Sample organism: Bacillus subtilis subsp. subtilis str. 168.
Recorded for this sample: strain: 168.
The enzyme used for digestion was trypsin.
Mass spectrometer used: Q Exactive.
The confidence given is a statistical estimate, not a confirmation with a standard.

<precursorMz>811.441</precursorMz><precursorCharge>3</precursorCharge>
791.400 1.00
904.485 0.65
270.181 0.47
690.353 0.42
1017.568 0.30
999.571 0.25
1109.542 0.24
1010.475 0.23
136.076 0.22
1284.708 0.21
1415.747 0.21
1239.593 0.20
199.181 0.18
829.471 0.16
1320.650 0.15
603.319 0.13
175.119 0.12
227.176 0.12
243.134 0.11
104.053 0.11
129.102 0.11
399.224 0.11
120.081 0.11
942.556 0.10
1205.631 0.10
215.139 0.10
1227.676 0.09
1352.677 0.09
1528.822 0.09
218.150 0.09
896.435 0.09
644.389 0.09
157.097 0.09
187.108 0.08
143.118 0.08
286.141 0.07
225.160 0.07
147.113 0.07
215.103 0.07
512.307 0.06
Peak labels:
175.12  y1 +R
603.32  y5
690.35  y6 +S
791.40  y7 +T
904.49  y8 +I
1017.57  y9 +L
1205.63  y11 +GM
1320.65  y12 +D
644.39  b5
829.47  b7 +GQ
942.56  b8 +L
999.57  b9 +G
1227.68  b11 +ID
1284.71  b12 +G
1415.75  b13 +M
1528.82  b14 +L
199.18  internal LI-28
215.14  internal IT
227.18  internal LI
286.14  internal GID
399.22  internal LGID
104.05  imm M
120.08  imm F
Interpretation: LRNLFGQLGIDGMLITSNTNVR (confident, 99%)
Calculated mass: 2431.3006 Da
Bonds covered: 13 of 21
Protein match: Uncharacterized peptidase YqhT (yqhT, P54518)
Species: Bacillus subtilis
Measured neutral mass: 2431.301 Da